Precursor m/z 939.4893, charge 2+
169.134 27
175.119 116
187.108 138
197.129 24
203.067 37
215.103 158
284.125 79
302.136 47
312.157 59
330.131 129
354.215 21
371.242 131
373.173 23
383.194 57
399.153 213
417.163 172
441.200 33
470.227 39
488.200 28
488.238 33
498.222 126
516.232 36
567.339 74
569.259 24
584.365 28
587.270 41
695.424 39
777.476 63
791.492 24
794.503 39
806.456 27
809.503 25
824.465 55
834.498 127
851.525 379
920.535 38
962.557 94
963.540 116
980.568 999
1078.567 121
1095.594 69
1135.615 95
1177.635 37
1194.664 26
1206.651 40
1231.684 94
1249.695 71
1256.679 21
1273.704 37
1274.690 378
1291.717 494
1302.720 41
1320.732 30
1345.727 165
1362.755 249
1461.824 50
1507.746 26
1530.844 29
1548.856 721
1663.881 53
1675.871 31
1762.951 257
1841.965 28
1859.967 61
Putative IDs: {"DVDSVAPVDEGPIGRPVR": 0.99}
Mods: none
Calculated monoisotopic mass: 1876.9643 Da
Error: -0.1 ppm
From protein: Small ribosomal subunit protein RACK1 (rack-1, Q21215)
Residues: 46-63
Precursor neutral mass: 1876.964 Da
Stretches of unproven order: P12-I13, G14-R15, P16-V17
Fragment ions: y9 = 980.568 | y15 = 1548.856 | y12 = 1291.717 | y8 = 851.525 | y12-17 = 1274.690 | y17 = 1762.951 | y13 = 1362.755 | b4-18 = 399.153 | b4 = 417.163 | y13-17 = 1345.727 | b2 = 215.103 | a2 = 187.108 | y3 = 371.242 | b3 = 330.131 | y8-17 = 834.498 | b5-18 = 498.222 | y10-17 = 1078.567 | y9-17 = 963.540 | y1 = 175.119 | y9-18 = 962.557 | internal EGP = 284.125 | y5-17 = 567.339 | y10 = 1095.594 | y7-17 = 777.476 | internal PVD = 312.157 | internal APVD = 383.194 | y16 = 1663.881 | y14 = 1461.824 | a3 = 302.136 | b6 = 587.270 | y7 = 794.503 | internal DS = 203.067 | y12-18 = 1273.704 | y11-17 = 1177.635 | b5 = 516.232 | internal PVDE = 441.200 | a5 = 488.238 | y15-18 = 1530.844 | y5 = 584.365 | internal PV-28 = 169.134 | b15 = 1507.746 | y11 = 1194.664 | b6-18 = 569.259 | internal PV = 197.129 | internal DSVA = 373.173 | y3-17 = 354.215

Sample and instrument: Organism: Caenorhabditis elegans. Conditions of this sample: strain: syp-4::ha(ie29); gfp::cosa-1(meIs8); genotype: HA-tagged SYP-4, GFP-tagged COSA-1; material: meiotic nuclei from germline; time: young adult (48 hours after L1); medium: peptone-enriched nematode growth medium with E. coli OP50; treatment: bait: anti-HA antibody (SYP-4::HA); extract: anti-HA immunoprecipitation, in-gel digestion. Peptides were produced with chymotrypsin as the protease.